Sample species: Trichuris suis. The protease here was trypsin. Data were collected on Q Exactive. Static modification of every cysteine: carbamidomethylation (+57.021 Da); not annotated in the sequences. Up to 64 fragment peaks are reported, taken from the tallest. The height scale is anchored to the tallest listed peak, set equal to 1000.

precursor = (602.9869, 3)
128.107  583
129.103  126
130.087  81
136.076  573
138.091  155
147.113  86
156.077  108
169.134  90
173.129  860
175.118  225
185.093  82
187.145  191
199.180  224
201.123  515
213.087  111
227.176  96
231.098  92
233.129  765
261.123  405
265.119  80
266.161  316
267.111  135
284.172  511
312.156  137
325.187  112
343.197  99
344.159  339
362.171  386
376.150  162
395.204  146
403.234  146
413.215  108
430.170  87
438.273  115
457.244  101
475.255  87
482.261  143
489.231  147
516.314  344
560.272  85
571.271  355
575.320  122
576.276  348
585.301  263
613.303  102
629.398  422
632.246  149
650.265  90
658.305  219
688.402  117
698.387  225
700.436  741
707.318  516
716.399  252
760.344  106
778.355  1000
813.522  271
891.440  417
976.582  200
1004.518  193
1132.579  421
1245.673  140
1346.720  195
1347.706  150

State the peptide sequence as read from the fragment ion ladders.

Precursor m/z 602.9869 at 3+ works out to 1805.939 Da neutral mass.

Reading the y ions from the C-terminus, with water plus a proton (19.018) as the start:
y1 147.113: +128.095 = K
y2 284.172: +137.059 = H
y3 413.215: +129.043 = E
y4 576.276: +163.061 = Y
y5 707.318: +131.042 = M
y6 778.355: +71.037 = A
y7 891.440: +113.085 = L/I
y8 1004.518: +113.078 = L/I
y 1132.579: +128.061 = a gap that could be Q, or A + G
y 1245.673: +113.094 = L/I
y 1346.720: +101.047 = T
From the final y ion to the whole peptide (MH+): 460.23 = an open gap

What the steps support is [460.23]TL[128.061]LLAMYEHK; they leave the rest open. I and L are not distinguished.

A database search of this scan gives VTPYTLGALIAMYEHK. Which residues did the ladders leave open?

460.23 = VTPY (calculated 460.232)
128.061 = GA (calculated 128.059)
Peptide mass: 1805.939 Da (calculated).

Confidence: high
Identified fragments: 129.103 is y1-H2O, 130.087 is y1-NH3, 136.076 is imm. Y, 147.113 is y1, 173.129 is a2, 201.123 is b2, 266.161 is y2-H2O, 284.172 is y2, 343.197 is internal-TLGA, 344.159 is internal-TPY-H2O, 362.171 is internal-TPY, 395.204 is y3-H2O, 413.215 is y3, 430.170 is internal-YEH, 475.255 is internal-PYTL, 576.276 is y4, 707.318 is y5, 760.344 is y6-H2O, 778.355 is y6, 891.440 is y7, 1004.518 is y8, 1132.579 is y10, 1245.673 is y11, 1346.720 is y12